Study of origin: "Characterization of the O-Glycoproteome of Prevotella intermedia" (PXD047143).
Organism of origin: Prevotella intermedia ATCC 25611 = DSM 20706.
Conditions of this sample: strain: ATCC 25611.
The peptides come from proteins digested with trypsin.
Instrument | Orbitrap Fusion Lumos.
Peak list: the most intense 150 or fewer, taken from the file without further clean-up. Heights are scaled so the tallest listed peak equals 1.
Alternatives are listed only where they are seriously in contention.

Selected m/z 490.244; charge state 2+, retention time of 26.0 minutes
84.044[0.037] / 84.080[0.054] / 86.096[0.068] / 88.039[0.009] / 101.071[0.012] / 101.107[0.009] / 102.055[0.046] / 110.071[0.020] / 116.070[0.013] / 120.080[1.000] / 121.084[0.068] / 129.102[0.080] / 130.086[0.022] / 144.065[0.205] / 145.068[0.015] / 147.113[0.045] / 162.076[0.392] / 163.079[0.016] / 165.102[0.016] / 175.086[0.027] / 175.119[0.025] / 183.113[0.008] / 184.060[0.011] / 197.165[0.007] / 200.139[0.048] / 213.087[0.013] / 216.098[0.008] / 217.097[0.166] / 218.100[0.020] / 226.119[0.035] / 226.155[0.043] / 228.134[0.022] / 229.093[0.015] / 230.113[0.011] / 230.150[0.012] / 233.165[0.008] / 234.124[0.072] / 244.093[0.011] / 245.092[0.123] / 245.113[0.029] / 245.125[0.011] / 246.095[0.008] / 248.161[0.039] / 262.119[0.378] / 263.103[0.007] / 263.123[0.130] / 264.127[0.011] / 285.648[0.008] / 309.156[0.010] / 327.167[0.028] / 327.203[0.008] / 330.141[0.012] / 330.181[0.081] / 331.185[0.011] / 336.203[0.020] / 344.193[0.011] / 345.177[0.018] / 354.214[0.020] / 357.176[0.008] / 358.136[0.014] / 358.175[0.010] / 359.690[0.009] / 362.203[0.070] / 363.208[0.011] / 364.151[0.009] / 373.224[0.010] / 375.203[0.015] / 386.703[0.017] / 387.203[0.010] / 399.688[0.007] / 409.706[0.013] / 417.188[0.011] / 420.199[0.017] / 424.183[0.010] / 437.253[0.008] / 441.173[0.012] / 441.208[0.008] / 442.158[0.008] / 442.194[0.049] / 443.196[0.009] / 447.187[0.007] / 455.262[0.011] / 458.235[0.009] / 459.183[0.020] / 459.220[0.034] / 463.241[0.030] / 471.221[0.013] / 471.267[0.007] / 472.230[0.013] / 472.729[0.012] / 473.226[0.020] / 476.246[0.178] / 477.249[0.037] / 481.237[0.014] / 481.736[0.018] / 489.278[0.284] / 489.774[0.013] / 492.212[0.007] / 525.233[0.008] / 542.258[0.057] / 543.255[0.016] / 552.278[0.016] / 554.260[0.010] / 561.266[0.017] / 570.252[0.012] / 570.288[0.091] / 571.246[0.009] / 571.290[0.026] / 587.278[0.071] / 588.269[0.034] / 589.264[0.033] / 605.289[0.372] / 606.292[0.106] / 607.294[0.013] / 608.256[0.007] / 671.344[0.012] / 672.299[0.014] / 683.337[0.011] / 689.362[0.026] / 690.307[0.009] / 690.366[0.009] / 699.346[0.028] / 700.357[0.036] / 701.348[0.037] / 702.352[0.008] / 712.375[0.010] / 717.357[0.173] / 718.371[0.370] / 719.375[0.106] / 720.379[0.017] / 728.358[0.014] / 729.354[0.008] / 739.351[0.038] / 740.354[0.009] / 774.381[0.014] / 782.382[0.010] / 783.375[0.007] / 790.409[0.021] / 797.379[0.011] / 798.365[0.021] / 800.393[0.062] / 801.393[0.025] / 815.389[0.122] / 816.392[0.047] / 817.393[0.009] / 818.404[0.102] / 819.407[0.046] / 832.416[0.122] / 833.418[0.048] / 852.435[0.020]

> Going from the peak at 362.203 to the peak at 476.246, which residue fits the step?
Delta = 114.043; match: asparagine (N) (residue mass 114.043).

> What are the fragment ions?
{"84.044": "Imm-E-H2O", "84.080": "Imm-K-NH3", "86.096": "Imm-L/I", "101.107": "Imm-K", "102.055": "Imm-E", "120.080": "Imm-F", "121.084": "Imm-F iso1", "129.102": "y(1)-H2O", "130.086": "y(1)-NH3", "147.113": "y(1)", "200.139": "int. NI-CO", "216.098": "int. NT", "228.134": "int. NI", "229.093": "int. NN", "230.113": "y(4)-NH3^2+", "230.150": "y(2)-H2O", "234.124": "a(2)", "244.093": "int. EN", "245.092": "b(2)-NH3", "246.095": "b(2)-NH3 iso1", "248.161": "y(2)", "262.119": "b(2)", "263.123": "b(2) iso1", "264.127": "b(2) iso2", "330.141": "int. NNT", "344.193": "y(3)-H2O", "345.177": "y(3)-NH3", "357.176": "int. NIE", "358.136": "int. ENN", "358.175": "b(3)-NH3", "359.690": "y(6)^2+", "362.203": "y(3)", "363.208": "y(3) iso1", "375.203": "b(3)", "458.235": "y(4)-H2O", "459.183": "int. ENNT", "459.220": "y(4)-NH3", "471.221": "int. NIEN", "476.246": "y(4)", "477.249": "y(4) iso1", "481.237": "precursor-H2O^2+", "481.736": "precursor-NH3^2+", "587.278": "y(5)-H2O", "605.289": "y(5)", "606.292": "y(5) iso1", "607.294": "y(5) iso2", "700.357": "y(6)-H2O", "701.348": "y(6)-NH3", "702.352": "y(6)-NH3 iso1", "718.371": "y(6)", "719.375": "y(6) iso1", "720.379": "y(6) iso2", "815.389": "y(7)-NH3", "816.392": "y(7)-NH3 iso1", "817.393": "y(7)-NH3 iso2", "832.416": "y(7)", "833.418": "y(7) iso1"}

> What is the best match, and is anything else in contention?
1. FNIENNTK (prob. 0.99)